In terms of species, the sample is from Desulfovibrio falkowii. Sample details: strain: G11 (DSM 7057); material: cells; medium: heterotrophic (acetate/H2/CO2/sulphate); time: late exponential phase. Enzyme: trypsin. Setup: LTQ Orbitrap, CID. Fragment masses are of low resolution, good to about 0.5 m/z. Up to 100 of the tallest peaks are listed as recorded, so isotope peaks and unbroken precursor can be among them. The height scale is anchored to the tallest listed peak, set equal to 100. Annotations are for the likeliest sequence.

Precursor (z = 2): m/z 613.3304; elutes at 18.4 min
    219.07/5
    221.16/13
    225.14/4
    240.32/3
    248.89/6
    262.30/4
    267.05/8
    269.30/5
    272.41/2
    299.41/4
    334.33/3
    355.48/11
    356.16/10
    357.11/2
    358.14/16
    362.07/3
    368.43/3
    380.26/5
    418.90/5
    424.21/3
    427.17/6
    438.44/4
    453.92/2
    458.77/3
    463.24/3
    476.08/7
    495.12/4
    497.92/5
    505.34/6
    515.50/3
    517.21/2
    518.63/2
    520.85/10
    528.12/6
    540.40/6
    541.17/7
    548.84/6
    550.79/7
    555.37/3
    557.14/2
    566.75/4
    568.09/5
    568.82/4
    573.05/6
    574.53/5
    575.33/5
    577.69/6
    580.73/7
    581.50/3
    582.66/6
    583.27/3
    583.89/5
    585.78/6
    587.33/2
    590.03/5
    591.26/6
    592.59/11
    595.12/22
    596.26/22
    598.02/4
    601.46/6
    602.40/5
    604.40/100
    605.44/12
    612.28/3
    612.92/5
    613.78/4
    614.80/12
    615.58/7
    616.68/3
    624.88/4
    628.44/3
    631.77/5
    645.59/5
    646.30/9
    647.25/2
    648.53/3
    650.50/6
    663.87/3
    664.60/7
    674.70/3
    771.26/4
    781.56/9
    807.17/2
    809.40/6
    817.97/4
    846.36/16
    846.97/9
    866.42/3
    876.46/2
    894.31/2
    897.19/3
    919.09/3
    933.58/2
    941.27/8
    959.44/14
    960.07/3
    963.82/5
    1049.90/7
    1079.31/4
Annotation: y9 846.36 | y10 959.44 | b2 267.05 | b9 894.31 | y4-H2O 427.17 | b3-H2O 362.07 | b5-H2O 476.08 | p-H2O²⁺ 604.40
Peptide: EHIGGGTELGKK (99%)
Theoretical neutral mass: 1224.6463 Da
Error: -0.0 ppm
Intensity explained: 23%
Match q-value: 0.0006
Source protein: Adenylate kinase (adk, A0ABQ0E4Z5)
Residues: 37-48
Organism: Desulfovibrio falkowii
Precursor neutral mass: 1224.646 Da
Residues whose order the peaks leave open: E1-H2, G4-L9, G10-K12